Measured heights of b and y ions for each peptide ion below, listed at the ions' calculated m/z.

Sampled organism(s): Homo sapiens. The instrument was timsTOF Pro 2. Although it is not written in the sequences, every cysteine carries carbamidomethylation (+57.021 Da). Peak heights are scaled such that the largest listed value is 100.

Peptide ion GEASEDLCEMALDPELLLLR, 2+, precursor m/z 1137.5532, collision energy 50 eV
401.29 63 y3
474.18 29 b5
514.37 3 y4
589.21 17 b6
627.46 43 y5
702.29 53 b7
756.50 22 y6
853.55 100 y7
862.32 19 b8
968.58 43 y8
991.37 47 b9
1081.66 21 y9
1122.41 12 b10
1152.70 21 y10
1193.44 23 b11
1283.74 25 y11
1306.53 25 b12
1412.78 13 y12
1421.56 20 b13
1572.81 19 y13

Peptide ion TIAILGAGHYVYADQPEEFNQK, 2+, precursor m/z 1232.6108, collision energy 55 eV
286.18 89 b3
569.37 57 b6
891.42 89 y7
997.55 100 b10
1019.48 58 y8
1259.68 8 b12

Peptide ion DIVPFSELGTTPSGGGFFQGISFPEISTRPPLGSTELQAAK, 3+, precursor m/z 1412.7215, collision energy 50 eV
229.12 42 b2
289.19 41 y3
328.19 50 b3
425.24 31 b4
530.33 18 y5
659.34 27 b6
684.39 64 y13²⁺
734.91 70 y14²⁺
778.43 72 y15²⁺
788.38 64 b7
834.97 100 y16²⁺
899.49 28 y17²⁺
901.47 60 b8
904.47 42 y9
948.02 34 y18²⁺
958.49 13 b9
1017.56 4 y10
1021.55 38 y19²⁺
1059.54 43 b10
1065.07 59 y20²⁺
1150.12 40 y22²⁺
1160.58 26 b11
1211.66 24 y12
1214.15 39 y23²⁺
1257.64 32 b12
1401.69 54 b14
1538.79 49 y30²⁺
1589.31 23 y31²⁺
1668.35 12 y33²⁺

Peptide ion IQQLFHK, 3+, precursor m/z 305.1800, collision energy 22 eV
147.11 10 y1
284.17 82 y2
370.21 55 b3
431.24 79 y3
544.32 100 y4
672.38 60 y5
767.42 73 b6

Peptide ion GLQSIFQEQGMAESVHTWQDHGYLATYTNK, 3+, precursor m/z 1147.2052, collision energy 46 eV
386.20 67 b4
499.29 57 b5
584.29 67 y10²⁺
626.31 45 y5
646.36 33 b6
697.35 56 y6
705.84 80 y12²⁺
774.41 71 b7
810.44 64 y7
849.40 62 y14²⁺
903.46 63 b8
917.93 71 y15²⁺
1030.52 50 y9
1031.52 51 b9
1075.50 100 y18²⁺
1088.54 71 b10
1111.02 52 y19²⁺
1167.58 48 y10
1176.54 66 y20²⁺
1205.05 44 y21²⁺
1205.55 17 b21²⁺
1290.61 71 b12
1315.59 38 b23²⁺
1333.60 64 y23²⁺
1397.63 56 y24²⁺
1471.16 40 y25²⁺

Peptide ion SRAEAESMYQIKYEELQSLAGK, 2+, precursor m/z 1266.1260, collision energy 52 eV
644.30 82 b6
716.43 27 y7
845.47 62 y8
862.37 56 b8
974.52 93 y9
1025.44 100 b9
1137.58 54 y10
1266.58 76 b11
1394.67 77 b12
1686.78 92 b14

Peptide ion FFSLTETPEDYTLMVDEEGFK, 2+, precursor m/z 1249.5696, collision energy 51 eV
596.31 93 b5
724.31 71 y6
826.40 52 b7
954.42 45 y8
1067.51 100 y9
1168.56 50 y10

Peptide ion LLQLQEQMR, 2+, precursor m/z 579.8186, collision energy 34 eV
306.16 9 y2
355.23 24 b3
434.22 25 y3
468.32 11 b4
563.26 72 y4
596.38 9 b5
691.32 53 y5
725.42 10 b6
804.40 100 y6
853.48 13 b7
932.46 54 y7
1045.55 20 y8

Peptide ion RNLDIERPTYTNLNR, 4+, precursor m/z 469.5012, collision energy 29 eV
258.65 49 y4²⁺
289.16 39 y2
309.17 39 y5²⁺
384.24 28 b3
402.25 52 y3
449.25 33 b7²⁺
499.26 67 b4
516.29 100 y4
548.30 82 b9²⁺
567.80 38 y9²⁺
612.35 20 b5
617.34 23 y5
629.83 36 b10²⁺
632.33 36 y10²⁺
680.35 31 b11²⁺
688.87 37 y11²⁺
737.38 76 b12²⁺
741.39 23 b6
746.38 30 y12²⁺
978.50 25 y8
1095.59 11 b9

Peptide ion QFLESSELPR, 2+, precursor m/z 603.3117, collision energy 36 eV
272.17 38 y2
276.13 27 b2
385.26 18 y3
389.22 19 b3
514.30 19 y4
601.33 38 y5
688.36 100 y6
692.32 23 b6
817.41 66 y7
821.37 20 b7
930.49 76 y8
1077.56 33 y9

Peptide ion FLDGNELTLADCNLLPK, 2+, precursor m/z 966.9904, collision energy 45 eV
244.17 5 y2
261.16 10 b2
357.25 29 y3
376.19 25 b3
433.21 25 b4
470.33 16 y4
547.25 18 b5
584.38 25 y5
676.29 41 b6
744.41 27 y6
789.38 36 b7
859.43 40 y7
890.43 21 b8
930.47 100 y8
1003.51 16 b9
1043.56 40 y9
1074.55 21 b10
1144.60 68 y10
1189.57 9 b11
1257.69 38 y11
1349.60 8 b12
1386.73 8 y12
1463.65 11 b13
1500.77 6 y13
1557.79 10 y14
1576.73 7 b14
1672.82 9 y15
1689.82 13 b15